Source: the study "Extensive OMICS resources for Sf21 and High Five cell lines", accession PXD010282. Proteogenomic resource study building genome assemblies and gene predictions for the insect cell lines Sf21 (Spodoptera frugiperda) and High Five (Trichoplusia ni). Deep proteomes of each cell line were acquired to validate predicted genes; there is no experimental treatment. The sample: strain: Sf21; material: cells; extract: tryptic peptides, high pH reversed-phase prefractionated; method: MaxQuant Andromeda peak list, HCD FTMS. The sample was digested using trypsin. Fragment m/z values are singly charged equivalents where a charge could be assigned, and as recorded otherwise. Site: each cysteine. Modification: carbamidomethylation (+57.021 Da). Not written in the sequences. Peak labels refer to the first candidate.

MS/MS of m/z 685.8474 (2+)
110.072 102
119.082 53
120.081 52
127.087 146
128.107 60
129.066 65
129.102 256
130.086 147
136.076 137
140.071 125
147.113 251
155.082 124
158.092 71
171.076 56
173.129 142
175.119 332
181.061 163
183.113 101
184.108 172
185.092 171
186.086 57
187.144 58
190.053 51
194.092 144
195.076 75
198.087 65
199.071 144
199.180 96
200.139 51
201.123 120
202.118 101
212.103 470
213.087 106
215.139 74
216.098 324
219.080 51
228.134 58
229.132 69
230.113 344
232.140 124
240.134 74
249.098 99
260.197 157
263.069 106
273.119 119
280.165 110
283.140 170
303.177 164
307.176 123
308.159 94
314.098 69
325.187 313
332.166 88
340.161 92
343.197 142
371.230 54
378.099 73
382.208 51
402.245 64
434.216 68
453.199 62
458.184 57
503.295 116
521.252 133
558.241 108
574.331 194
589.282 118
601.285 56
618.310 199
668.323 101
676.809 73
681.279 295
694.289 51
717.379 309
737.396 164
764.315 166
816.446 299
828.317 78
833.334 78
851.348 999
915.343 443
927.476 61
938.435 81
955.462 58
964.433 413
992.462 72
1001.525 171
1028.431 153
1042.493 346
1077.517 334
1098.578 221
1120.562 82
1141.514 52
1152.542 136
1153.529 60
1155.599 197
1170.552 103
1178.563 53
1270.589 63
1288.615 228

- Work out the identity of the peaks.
  y1 +K at 147.113 | y2 +L at 260.197 | y5 +NDE at 618.310 | y6 +V at 717.379 | y7 +V at 816.446 | y9 +GQ at 1001.525 | y10 +P at 1098.578 | y11 +G at 1155.599 | b2 +SQ at 216.098 | b3 +G at 273.119 | y1-H2O at 129.102 | y1-NH3 at 130.086 | y3-H2O at 371.230 | y5-NH3 at 601.285 | y8-NH3 at 927.476 | b2-H2O at 198.087 | b2-NH3 at 199.071 | internal GPG at 212.103 | internal QGP at 283.140 | internal QGPG at 340.161 | internal PGQV at 382.208 | internal VNDE at 458.184

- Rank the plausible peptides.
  {"SQGPGQVVNDELK": "near certain"}

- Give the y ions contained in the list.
  y1, y2, y5, y6, y7, y9, y10 and y11.

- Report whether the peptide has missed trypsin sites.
  The peptide contains none.